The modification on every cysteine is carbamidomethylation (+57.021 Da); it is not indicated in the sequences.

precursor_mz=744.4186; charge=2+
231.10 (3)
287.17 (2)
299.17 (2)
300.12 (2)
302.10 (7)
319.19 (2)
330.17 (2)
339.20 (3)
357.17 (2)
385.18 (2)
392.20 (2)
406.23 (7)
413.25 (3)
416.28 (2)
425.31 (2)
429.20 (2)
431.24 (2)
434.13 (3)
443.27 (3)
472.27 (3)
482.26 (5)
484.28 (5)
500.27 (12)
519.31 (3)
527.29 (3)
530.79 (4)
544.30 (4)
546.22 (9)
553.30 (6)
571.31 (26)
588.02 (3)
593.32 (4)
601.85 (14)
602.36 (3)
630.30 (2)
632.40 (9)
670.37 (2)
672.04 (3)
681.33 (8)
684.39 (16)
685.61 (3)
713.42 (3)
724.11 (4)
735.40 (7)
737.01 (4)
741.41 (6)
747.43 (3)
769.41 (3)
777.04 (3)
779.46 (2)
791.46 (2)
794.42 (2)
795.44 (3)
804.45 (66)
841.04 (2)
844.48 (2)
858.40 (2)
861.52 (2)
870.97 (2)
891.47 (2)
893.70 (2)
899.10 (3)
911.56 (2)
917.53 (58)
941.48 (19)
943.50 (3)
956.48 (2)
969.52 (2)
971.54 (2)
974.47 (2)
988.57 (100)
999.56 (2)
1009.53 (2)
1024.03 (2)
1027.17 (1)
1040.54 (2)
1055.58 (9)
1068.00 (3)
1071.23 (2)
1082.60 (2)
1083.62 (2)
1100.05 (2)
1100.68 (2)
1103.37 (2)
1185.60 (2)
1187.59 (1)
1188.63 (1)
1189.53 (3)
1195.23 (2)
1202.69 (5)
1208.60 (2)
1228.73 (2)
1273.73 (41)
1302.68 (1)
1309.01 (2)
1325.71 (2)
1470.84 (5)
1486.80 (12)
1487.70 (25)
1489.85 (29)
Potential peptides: {"DVAK(+86.04)ALGDLISATK": "highly likely, 90%"}
Mods: hydroxyisobutyrylation on K4
Error: -1.1 ppm
Share of listed intensity explained: 57%
Backbone bonds with an ion: 10 of 13
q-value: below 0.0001
Observed mass: 1486.823 Da
Stretches of unproven order: D1-V2, A12-K14
Annotation: 988.57 -> y10, 804.45 -> y8, 917.53 -> y9, 1273.73 -> y12, 571.31 -> b5, 684.39 -> b6, 601.85 -> y11^2, 500.27 -> b4, 632.40 -> y6, 406.23 -> y4, 553.30 -> b5-18, 741.41 -> b7, 482.26 -> b4-18, 1202.69 -> y11, 713.42 -> a7, 747.43 -> y7, 519.31 -> y5, 1082.60 -> b10, 969.52 -> b9, 319.19 -> y3, 971.54 -> y10-17

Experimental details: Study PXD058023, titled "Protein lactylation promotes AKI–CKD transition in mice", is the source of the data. Sample source (organism): Mus musculus. Sample conditions: material: kidney. Enzyme: trypsin. The instrument was timsTOF Pro. Multiply charged fragments may be listed at their singly charged m/z, since the data were charge-deconvoluted.